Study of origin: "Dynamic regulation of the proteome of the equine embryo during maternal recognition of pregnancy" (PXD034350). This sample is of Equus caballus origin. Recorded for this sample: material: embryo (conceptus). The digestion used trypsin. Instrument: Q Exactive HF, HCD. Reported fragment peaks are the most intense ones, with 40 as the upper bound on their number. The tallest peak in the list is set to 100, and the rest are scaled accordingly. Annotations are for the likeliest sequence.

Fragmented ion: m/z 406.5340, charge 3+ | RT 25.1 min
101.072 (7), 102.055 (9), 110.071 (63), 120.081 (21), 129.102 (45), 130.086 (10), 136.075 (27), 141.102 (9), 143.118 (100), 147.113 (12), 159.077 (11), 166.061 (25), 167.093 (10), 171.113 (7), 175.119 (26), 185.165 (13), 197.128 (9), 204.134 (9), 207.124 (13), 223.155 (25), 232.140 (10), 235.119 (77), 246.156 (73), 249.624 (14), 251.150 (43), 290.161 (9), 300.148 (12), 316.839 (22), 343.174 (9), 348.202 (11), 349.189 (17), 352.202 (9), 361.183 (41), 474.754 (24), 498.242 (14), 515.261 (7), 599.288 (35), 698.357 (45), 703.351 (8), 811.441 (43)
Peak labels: 175.119 (y1) | 361.183 (y2) | 251.150 (b2) | 352.202 (b3) | 515.261 (b4) | 343.174 (y2-H2O) | 223.155 (a2) | 102.055 (immonium E) | 110.071 (immonium H) | 136.075 (immonium Y)
Interpretation: HLTYENVE[Carbamidomethyl]R (0.70); another sequence or form (0.30)
Precursor neutral mass: 1216.580 Da